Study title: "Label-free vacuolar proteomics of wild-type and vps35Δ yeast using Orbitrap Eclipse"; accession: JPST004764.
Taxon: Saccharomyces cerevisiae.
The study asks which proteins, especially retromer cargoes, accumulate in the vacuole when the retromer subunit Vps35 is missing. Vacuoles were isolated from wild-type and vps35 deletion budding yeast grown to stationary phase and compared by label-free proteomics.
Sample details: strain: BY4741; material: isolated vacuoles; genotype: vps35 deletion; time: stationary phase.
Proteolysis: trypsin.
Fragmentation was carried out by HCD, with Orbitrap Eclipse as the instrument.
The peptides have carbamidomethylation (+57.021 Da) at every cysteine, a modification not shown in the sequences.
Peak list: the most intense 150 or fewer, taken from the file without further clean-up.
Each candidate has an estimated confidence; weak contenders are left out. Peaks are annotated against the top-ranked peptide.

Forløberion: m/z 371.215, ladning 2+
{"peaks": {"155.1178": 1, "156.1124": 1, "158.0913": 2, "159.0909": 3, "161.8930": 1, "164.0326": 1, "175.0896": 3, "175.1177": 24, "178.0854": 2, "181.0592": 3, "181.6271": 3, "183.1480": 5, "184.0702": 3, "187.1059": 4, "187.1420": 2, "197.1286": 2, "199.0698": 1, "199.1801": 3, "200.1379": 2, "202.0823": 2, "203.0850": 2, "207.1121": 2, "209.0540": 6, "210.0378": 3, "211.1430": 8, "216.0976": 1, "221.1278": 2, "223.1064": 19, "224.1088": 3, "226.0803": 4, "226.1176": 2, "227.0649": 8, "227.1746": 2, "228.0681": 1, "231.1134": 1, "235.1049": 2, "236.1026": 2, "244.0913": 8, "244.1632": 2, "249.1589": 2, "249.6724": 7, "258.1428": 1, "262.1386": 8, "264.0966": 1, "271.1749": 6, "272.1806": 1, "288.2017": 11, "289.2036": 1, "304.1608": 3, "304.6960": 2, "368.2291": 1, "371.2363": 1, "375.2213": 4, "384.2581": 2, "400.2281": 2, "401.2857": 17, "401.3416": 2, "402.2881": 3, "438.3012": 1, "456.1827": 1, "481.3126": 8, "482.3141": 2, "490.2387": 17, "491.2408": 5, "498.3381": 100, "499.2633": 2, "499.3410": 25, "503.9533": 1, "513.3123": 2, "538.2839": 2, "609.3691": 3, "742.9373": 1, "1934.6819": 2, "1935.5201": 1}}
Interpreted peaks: 175.1177 -> y1; 288.2017 -> y2; 498.3381 -> y4; 249.6724 -> y4++; 244.0913 -> b3; 158.0913 -> y1-NH3; 271.1749 -> y2-NH3; 368.2291 -> y3-NH3; 481.3126 -> y4-NH3; 609.3691 -> y6-NH3; 226.0803 -> b3-H2O; 216.0976 -> a3; 183.1480 -> internal LP-CO; 211.1430 -> internal LP; 272.1806 -> y2-NH3 isotope; 289.2036 -> y2 isotope; 482.3141 -> y4-NH3 isotope; 499.3410 -> y4 isotope
Best hit: DGALPLR
Match probability: 0.45
Close rivals: DGAPLLR - 0.15